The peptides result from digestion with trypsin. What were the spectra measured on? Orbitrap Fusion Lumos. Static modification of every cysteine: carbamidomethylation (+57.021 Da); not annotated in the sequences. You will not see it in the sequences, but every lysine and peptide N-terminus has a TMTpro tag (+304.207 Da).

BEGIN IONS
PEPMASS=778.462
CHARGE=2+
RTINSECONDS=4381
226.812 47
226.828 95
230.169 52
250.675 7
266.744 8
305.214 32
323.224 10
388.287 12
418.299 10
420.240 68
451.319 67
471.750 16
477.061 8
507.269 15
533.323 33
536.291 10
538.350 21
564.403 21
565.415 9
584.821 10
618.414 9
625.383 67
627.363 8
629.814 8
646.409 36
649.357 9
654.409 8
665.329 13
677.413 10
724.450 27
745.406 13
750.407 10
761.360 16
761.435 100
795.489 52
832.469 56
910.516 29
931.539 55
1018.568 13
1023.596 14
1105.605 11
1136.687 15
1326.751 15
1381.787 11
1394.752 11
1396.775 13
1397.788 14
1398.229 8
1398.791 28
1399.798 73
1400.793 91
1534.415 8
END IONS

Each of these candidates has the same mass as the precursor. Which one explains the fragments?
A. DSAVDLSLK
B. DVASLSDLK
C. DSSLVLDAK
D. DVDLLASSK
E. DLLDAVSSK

Best fit: E

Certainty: 99%
What each peak is: cleaved tag 305.214 | b1 420.240 | y1 451.319 | b2 533.323 | y2 538.350 | a3 618.414 | y3 625.383 | b3 646.409 | y4 724.450 | b4 761.435 | y5 795.489 | b5 832.469 | y6 910.516 | b6 931.539 | b7 1018.568 | y7 1023.596 | b8 1105.605 | y8 1136.687